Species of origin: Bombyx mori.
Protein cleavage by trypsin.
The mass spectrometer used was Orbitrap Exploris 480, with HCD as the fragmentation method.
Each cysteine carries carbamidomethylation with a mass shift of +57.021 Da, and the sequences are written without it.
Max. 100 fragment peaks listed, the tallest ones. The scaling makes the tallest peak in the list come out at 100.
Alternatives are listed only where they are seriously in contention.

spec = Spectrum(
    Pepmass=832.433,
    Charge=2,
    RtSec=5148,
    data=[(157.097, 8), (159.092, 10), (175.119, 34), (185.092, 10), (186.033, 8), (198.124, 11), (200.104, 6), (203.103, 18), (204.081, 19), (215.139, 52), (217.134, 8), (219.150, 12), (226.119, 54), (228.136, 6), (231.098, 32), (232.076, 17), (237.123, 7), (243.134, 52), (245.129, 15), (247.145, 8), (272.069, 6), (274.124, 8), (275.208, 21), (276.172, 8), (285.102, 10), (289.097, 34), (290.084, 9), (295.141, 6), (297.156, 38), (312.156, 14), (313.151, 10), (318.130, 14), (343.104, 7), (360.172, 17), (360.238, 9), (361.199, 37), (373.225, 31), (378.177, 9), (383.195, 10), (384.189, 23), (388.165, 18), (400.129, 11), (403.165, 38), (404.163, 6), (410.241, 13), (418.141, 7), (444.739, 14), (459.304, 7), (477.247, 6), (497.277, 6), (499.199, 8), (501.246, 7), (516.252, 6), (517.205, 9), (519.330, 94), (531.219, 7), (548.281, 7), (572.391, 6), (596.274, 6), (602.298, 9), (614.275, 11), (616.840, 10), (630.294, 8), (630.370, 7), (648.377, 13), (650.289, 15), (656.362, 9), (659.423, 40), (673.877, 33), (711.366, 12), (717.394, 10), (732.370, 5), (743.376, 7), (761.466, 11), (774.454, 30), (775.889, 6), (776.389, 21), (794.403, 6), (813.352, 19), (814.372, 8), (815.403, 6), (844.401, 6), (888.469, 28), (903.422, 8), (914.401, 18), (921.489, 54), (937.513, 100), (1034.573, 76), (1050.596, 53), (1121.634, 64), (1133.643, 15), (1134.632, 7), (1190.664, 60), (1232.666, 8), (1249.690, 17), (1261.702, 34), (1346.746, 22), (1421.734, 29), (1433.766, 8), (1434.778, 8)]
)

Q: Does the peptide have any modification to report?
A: Modifications to report: none.

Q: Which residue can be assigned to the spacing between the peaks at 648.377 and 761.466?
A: gap=113.089; residue=leucine or isoleucine (L/I); residue mass=113.084

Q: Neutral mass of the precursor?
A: Take the m/z, subtract 1.00728, multiply what remains by 2, and you get 1662.851 Da.

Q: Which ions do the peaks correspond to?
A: 215.139 a2, 228.136 AGV internal, 243.134 b2, 275.208 y2, 289.097 CAG internal, 373.225 PFK internal, 388.165 CAGV internal, 403.165 b3, 418.141 ECAG internal, 516.252 ICLE internal, 519.330 y4, 531.219 b5, 602.298 a6, 630.294 b6, 630.370 y5-H2O, 648.377 y5, 711.366 y12^2, 743.376 b7, 761.466 y6, 775.889 y13^2, 921.489 y7, 1034.573 y8, 1133.643 y9, 1190.664 y10, 1261.702 y11, 1421.734 y12

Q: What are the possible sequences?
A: IECAGVICLEPFKK
Posterior probability: 0.99